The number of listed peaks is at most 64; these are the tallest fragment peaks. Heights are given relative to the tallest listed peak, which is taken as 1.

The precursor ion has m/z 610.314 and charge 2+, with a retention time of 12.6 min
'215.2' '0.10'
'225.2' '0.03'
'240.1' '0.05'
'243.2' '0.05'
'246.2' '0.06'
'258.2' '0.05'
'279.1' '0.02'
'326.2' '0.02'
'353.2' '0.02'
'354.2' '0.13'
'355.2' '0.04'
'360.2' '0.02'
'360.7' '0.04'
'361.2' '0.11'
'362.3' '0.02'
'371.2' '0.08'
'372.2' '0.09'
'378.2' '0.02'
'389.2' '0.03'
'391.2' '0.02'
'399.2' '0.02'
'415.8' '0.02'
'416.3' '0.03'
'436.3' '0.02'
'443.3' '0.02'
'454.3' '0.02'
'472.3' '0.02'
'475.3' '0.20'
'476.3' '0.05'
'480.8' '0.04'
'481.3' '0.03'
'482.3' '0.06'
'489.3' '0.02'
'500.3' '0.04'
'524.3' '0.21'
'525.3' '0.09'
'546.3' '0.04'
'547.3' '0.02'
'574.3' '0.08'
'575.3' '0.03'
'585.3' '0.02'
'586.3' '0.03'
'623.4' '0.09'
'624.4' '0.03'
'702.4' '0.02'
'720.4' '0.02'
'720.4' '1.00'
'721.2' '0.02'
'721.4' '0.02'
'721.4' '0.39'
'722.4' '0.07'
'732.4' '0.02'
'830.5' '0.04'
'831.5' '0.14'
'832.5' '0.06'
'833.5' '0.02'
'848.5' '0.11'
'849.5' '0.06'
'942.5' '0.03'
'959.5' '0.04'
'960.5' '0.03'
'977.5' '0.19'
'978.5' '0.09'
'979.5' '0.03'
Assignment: EIEQPVYDVK
Estimated confidence: 0.99
Modifications: none
Formula: C55H86N12O19
Backbone bonds with an ion: 7 of 9
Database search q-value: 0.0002
Protein match: V-type proton ATPase subunit a, vacuolar isoform (VPH1, P32563)
Measured neutral mass: 1218.613 Da
Order taken from the database: E1-I2, V9-K10
Ion assignments: 215.2 a2, 225.2 b2-H2O, 243.2 b2, 246.2 y2, 354.2 b3-H2O, 360.7 y6++, 361.2 y3, 362.3 y3 M+1, 372.2 b3, 482.3 b4-H2O, 489.3 y8++, 500.3 b4, 524.3 y4, 525.3 y4 M+1, 623.4 y5, 624.4 y5 M+1, 702.4 y6-H2O, 720.4 y6, 830.5 y7-H2O, 831.5 y7-NH3 or a7, 848.5 y7, 849.5 y7 M+1, 959.5 y8-H2O, 977.5 y8, 978.5 y8 M+1

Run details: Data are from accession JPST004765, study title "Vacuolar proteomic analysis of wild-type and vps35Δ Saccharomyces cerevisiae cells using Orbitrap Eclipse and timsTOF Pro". This sample is of Saccharomyces cerevisiae origin. Label-free proteomics of vacuoles isolated from wild-type and vps35Δ (retromer-deficient) Saccharomyces cerevisiae BY4741 cells harvested at stationary phase. The aim is to identify retromer cargoes that accumulate on vacuoles when retromer fails and that promote vacuolar membrane curvature linked to lipid droplet degradation. Experimental condition: strain: BY4741; material: isolated vacuoles; genotype: wild type; time: stationary phase. Digest: trypsin. Fragment tolerance: 0.5 m/z.